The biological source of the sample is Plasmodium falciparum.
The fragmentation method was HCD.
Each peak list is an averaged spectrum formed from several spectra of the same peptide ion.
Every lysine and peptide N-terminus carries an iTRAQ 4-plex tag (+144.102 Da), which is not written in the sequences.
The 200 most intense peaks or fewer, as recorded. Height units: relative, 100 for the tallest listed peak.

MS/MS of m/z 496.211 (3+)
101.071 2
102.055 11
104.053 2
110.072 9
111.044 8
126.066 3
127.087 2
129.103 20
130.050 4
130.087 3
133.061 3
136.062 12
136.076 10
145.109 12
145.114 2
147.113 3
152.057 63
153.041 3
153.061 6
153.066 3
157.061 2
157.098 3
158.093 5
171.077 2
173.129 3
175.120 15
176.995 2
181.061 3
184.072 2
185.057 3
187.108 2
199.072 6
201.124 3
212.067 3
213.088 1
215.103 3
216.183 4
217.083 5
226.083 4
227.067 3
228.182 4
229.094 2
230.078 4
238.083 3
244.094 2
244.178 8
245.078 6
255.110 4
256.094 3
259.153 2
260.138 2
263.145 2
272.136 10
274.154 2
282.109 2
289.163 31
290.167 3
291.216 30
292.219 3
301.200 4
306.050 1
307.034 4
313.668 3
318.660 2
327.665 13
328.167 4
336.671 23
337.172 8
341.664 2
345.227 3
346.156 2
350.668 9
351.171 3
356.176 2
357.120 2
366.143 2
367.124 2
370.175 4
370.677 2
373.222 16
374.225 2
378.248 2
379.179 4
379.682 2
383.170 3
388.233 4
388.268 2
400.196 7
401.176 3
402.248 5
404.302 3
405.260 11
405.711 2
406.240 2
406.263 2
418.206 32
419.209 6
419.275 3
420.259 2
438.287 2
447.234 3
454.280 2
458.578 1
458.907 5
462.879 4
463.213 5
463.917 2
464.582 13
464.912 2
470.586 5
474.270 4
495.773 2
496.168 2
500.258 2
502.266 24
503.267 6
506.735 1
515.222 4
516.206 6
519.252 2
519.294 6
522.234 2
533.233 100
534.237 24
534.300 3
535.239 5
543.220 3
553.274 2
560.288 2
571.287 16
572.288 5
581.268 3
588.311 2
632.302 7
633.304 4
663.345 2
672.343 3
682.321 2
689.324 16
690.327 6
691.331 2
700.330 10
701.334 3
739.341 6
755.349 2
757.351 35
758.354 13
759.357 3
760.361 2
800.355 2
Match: VEES(+79.97)EGVDENR (confident, 99%)
Molecular formula: C53[13C]3H92N16[15N]O28P | Theoretical neutral mass: 1485.6106 Da | Matched intensity: 53% | Backbone bonds with an ion: 9 of 10 | Stretches of unproven order: S4-E5
Peak assignments:
- 175.12: y1
- 289.16: y2
- 418.21: y3
- 533.23: y4
- 632.30: y5
- 689.32: y6
- 244.18: b1
- 373.22: b2
- 502.27: b3
- 158.09: y1-NH3
- 272.14: y2-NH3
- 400.20: y3-H2O
- 401.18: y3-NH3
- 515.22: y4-H2O
- 516.21: y4-NH3
- 800.36: y7-H2O
- 571.29: b4-H3PO4
- 700.33: b5-H3PO4
- 757.35: b6-H3PO4
- 216.18: a1
- 345.23: a2
- 474.27: a3
- 129.10: int GV-CO
- 157.10: int GV
- 187.11: int VD-CO
- 215.10: int VD
- 217.08: int DE-CO
- 226.08: int EN-H2O
- 227.07: int DE-H2O
- 244.09: int EN
- 245.08: int DE
- 102.06: imm. E
- 145.11: intact tag
- 290.17: y2 M+1
- 374.23: b2 M+1
- 419.21: y3 M+1
- 503.27: b3 M+1
- 534.24: y4 M+1
- 535.24: y4 M+2
- 572.29: b4-H3PO4 M+1
- 633.30: y5 M+1
- 690.33: y6 M+1
- 691.33: y6 M+2
- 701.33: b5-H3PO4 M+1
- 758.35: b6-H3PO4 M+1
- 759.36: b6-H3PO4 M+2
- 760.36: b6-H3PO4 M+3